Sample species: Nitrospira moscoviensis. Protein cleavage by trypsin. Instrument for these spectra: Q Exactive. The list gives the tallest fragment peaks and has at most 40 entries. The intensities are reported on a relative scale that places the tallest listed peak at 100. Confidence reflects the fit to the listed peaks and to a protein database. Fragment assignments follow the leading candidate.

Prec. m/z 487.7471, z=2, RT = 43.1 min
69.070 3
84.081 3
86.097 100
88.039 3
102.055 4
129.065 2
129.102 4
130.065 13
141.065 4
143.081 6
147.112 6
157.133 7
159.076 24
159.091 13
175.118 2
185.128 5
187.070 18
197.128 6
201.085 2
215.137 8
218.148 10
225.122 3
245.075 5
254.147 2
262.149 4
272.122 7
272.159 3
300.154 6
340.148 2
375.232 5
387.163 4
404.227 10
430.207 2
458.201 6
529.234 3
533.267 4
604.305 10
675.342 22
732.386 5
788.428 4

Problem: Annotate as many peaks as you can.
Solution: 147.11 [y1 +K]; 218.15 [y2 +A]; 404.23 [y3 +W]; 533.27 [y4 +E]; 604.31 [y5 +A]; 675.34 [y6 +A]; 788.43 [y7 +I]; 187.07 [b2 +DA]; 300.15 [b3 +I]; 129.10 [y1-H2O]; 88.04 [a1]; 159.08 [a2]; 272.16 [a3]; 143.08 [int AA]; 157.13 [int AI-CO]; 185.13 [int AI]; 201.09 [int AE]; 272.12 [int AAE]; 387.16 [int AEW]; 458.20 [int AAEW]; 84.08 [imm. K-NH3]; 86.10 [imm. L/I]; 102.06 [imm. E]; 159.09 [imm. W]

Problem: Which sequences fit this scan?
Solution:
1. DAIAAEWAK 99%

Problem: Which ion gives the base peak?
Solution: Ion imm. L/I is the peak at m/z 86.097: the immonium ion of leucine or isoleucine.

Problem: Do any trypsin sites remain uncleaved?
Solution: There are none.

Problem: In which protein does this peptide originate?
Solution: Uncharacterized protein (NITMOv2_0925, A0A0K2G915), residues 56 to 64.